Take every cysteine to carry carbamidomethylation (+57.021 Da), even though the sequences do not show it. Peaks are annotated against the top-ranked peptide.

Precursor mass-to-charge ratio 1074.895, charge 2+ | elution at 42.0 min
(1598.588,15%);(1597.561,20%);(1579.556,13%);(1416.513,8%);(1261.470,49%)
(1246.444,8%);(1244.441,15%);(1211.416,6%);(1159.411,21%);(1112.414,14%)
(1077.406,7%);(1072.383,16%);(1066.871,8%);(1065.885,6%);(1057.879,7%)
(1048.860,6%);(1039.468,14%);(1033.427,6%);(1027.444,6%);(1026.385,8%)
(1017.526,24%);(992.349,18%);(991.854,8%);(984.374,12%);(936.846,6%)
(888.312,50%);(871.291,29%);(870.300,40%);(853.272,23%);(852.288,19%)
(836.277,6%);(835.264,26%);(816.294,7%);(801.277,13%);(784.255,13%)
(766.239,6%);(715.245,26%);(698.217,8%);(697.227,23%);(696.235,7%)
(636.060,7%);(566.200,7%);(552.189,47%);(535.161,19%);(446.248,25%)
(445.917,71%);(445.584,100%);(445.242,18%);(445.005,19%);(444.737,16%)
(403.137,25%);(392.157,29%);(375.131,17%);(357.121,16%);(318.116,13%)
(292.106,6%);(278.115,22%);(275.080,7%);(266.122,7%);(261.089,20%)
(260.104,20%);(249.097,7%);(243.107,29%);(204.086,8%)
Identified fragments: 888.312 is b8 | 1261.470 is y11 | 552.189 is y4 | 870.300 is b8-H2O | 392.157 is y3 | 243.107 is internal NQ | 871.291 is b8-NH3 | 715.245 is y5 | 403.137 is internal CNQ | 697.227 is b6-NH3 | 278.115 is y2 | 1159.411 is b11 | 260.104 is y2-H2O | 261.089 is y2-NH3 | 535.161 is y4-NH3 | 992.349 is b18-NH3++ iso1 | 375.131 is y3-NH3 | 1072.383 is b10 | 1244.441 is y11-NH3 | 784.255 is b7-NH3 | 1579.556 is b15-H2O | 801.277 is b7 | 1416.513 is b14-H2O | 1246.444 is b12 | 698.217 is y5-NH3 | 991.854 is b18-NH3++ | 696.235 is b6-H2O | 816.294 is y6 | 275.080 is internal CN | 1077.406 is y9 | 249.097 is b2-NH3 | 566.200 is internal YCNQ | 266.122 is b2 | 1065.885 is prec-H2O++
Likeliest peptide: QHMDSDSSPSSSSTYCNQM
Match confidence: 99%
Explained intensity: 55% | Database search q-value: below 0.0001 | Source protein: Ribonuclease pancreatic (RNASE1, P07998) | Protein positions: 39-57 | Protein's organism: Homo sapiens | Neutral mass: 2147.775 Da | Residues whose order the peaks leave open: Q1-H2, M3-S7, P9-S10, Q18-M19

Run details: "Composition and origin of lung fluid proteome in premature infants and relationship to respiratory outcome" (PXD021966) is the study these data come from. organism=Homo sapiens. Global proteomics of tracheal aspirate and plasma from intubated extremely premature infants with lung injury, to find the composition and origin of lung fluid proteins and candidate biomarkers of later respiratory outcome. This deposit contains tracheal aspirate and plasma runs from different infants. Recorded for this sample: material: tracheal aspirate; clinical group: intubated premature infant with lung injury. The proteins had been digested by trypsin. The mass spectrometer used was Q Exactive, with HCD as the fragmentation method.